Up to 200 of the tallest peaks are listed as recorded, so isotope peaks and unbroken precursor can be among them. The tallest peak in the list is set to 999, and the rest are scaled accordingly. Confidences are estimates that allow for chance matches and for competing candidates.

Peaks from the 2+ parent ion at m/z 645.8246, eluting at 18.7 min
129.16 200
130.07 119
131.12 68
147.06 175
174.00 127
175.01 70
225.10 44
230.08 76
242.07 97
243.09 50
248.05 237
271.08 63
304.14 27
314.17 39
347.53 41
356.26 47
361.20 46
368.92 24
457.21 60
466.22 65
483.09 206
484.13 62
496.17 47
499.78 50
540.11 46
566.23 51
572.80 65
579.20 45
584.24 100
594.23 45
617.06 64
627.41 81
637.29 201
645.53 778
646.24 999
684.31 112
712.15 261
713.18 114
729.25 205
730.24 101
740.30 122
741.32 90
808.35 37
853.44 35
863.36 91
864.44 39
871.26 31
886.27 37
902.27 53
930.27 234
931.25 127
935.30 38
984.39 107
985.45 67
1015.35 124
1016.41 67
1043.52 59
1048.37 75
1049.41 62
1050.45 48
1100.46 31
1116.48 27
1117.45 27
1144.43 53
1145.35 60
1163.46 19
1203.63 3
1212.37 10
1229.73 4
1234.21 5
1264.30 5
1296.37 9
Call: RNPDTQW(+31.99)ITK (probable)
PTMs: dioxidation on W7 | Chemical formula: C55H87N17O19 | Theoretical neutral mass: 1289.6364 Da | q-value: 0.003 | Precursor neutral mass: 1289.635 Da
Peaks accounted for: y1 147.06 | y2-H2O 230.08 | y2 248.05 | b2 271.08 | y3 361.20 | b4 483.09 | b4 13C 484.13 | b5-H2O 566.23 | b9++ 572.80 | y4 579.20 | b5 584.24 | b6 712.15 | b6 13C 713.18 | y6 808.35 | a7 902.27 | b7 930.27 | b7 13C 931.25 | b8 1043.52 | b9 1144.43

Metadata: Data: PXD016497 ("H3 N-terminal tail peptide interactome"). The specimen is from Xenopus laevis. Protein cleavage by trypsin. Spectra from Orbitrap Fusion, fragmentation method HCD. Fragment masses are of low resolution, good to about 0.5 m/z.